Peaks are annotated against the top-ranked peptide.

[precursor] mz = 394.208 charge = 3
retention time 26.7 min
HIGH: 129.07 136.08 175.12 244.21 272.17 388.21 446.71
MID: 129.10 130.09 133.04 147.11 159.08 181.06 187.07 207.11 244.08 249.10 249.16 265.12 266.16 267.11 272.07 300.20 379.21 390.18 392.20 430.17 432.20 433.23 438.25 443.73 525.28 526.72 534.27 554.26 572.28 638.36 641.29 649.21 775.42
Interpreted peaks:
147.11  y1 +K
438.25  y4 +PGH
525.28  y5 +S
638.36  y6 +L
775.42  y7 +H
388.21  y7++
534.27  y9++ +YE
129.10  y1-H2O
130.09  y1-NH3
266.16  y2-H2O
379.21  y7-H2O++
443.73  y8-H2O++
249.16  a2
430.17  internal YEH
136.08  Imm-Y
Call: LYEHLSPGHK
Est. probability: 99%
Not ruled out: none close
Mods: none; Chemical formula: C54H81N15O15; Monoisotopic mass: 1179.6037 Da; Intensity explained: 36%; Backbone bonds with an ion: 6 of 9; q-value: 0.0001; Observed mass: 1179.602 Da; Order taken from the database: Y2-E3, P7-H9

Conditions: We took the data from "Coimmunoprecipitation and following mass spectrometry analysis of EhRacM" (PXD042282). The sample material stems from Entamoeba histolytica HM-1:IMSS. Experimental condition: strain: HM-1:IMSS; material: trophozoites; genotype: empty vector (pEhEx-HA mock); treatment: DSP crosslinking; medium: BIS medium; extract: anti-HA co-immunoprecipitation eluate. Proteolytic enzyme: trypsin. Spectra were acquired on Orbitrap Fusion Lumos.